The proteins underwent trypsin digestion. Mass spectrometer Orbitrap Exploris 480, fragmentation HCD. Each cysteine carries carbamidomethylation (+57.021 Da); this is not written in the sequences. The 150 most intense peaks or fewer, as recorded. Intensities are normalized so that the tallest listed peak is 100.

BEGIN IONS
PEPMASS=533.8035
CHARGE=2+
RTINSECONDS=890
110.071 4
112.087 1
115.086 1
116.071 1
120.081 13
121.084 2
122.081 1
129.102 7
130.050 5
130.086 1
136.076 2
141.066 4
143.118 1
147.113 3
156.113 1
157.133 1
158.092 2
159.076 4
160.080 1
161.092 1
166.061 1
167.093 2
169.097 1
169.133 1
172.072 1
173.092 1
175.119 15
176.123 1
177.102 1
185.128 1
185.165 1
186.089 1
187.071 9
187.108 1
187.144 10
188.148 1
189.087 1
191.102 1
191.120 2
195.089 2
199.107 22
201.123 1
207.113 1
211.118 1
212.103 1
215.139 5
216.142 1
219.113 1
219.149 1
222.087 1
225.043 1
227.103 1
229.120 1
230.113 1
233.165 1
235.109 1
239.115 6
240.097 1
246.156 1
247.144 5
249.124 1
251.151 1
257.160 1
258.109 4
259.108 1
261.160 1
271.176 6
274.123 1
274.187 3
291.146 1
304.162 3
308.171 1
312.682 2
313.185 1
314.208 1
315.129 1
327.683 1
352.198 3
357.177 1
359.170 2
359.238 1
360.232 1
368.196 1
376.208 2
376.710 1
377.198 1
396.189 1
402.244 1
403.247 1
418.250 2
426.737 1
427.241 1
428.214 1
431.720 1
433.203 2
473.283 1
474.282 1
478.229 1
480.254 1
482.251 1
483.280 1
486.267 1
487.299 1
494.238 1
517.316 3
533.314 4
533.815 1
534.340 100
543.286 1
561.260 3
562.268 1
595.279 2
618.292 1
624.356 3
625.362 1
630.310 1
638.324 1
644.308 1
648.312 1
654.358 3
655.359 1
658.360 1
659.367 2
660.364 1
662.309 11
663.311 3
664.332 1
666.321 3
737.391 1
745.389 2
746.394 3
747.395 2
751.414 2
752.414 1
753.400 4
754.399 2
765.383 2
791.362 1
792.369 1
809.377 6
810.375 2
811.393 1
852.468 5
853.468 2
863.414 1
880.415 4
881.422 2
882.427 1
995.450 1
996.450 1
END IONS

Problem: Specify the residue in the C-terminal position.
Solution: R (arginine).

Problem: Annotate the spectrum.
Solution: [(175.12, "y1"), (246.16, "y2"), (359.24, "y3"), (487.30, "y4"), (624.36, "y5"), (312.68, "y5++"), (753.40, "y6"), (852.47, "y7"), (426.74, "y7++"), (483.28, "y8++"), (215.14, "b2"), (314.21, "b3"), (158.09, "y1-NH3"), (368.20, "y6-H2O++"), (187.14, "a2"), (313.19, "internal QLA"), (494.24, "internal VEHQ"), (110.07, "Imm-H"), (112.09, "Imm-R-NH3"), (176.12, "y1 isotope"), (188.15, "a2 isotope"), (216.14, "b2 isotope"), (427.24, "y7++ isotope"), (625.36, "y5 isotope"), (754.40, "y6 isotope"), (853.47, "y7 isotope")]

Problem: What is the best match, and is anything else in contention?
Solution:
- TLVEHQLAR (confidence 0.99)
Apparently also in the isolation window: ADAFTQEER, 2+, precursor 533.74. Ions: b2 187.07, b3 258.11, y2 304.16, y3 433.20, y4 561.26, y5 662.31, y6 809.38, y7 880.42